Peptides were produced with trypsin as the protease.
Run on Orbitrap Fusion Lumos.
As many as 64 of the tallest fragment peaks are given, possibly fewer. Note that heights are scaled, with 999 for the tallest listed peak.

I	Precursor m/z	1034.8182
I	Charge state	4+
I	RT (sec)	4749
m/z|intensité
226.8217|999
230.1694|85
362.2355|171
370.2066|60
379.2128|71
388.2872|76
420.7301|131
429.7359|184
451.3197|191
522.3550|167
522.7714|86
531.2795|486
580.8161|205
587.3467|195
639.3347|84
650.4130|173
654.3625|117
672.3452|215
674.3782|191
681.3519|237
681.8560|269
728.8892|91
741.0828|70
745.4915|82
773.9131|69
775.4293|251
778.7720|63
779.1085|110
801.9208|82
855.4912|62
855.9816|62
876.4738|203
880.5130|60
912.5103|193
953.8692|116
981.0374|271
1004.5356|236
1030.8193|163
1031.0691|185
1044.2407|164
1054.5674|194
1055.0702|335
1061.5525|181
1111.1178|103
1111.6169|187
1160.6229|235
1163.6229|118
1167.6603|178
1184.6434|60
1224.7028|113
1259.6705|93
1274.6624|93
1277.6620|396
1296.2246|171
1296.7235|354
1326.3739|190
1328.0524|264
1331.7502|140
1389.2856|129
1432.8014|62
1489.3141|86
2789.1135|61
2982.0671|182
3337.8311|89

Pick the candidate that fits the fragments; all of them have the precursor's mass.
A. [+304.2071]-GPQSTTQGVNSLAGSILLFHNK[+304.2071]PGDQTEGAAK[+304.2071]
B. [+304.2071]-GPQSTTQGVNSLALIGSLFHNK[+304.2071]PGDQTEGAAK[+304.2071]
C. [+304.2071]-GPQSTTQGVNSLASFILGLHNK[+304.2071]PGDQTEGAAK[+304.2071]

Candidate A. Matched b and y ions by option: 27 for A, 25 for B and 22 for C.

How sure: confident, 99%
Ion assignments:
451.3197 y_1
522.3550 y_2
650.4130 y_4
880.5130 y_6
1277.6620 y_10
639.3347 y_10 2+
855.4912 y_11 2+
912.5103 y_12 2+
981.0374 y_13 2+
654.3625 y_13 3+
1054.5674 y_14 2+
1111.1178 y_15 2+
741.0828 y_15 3+
1167.6603 y_16 2+
778.7720 y_16 3+
1296.2246 y_19 2+
1331.7502 y_20 2+
362.2355 b_1
587.3467 b_3
674.3782 b_4
775.4293 b_5
876.4738 b_6
1004.5356 b_7
1061.5525 b_8
1160.6229 b_9
1274.6624 b_10
953.8692 b_22 3+
779.1085 y_16 3+ 13C
1055.0702 y_14 2+ 13C
1111.6169 y_15 2+ 13C
1296.7235 y_19 2+ 13C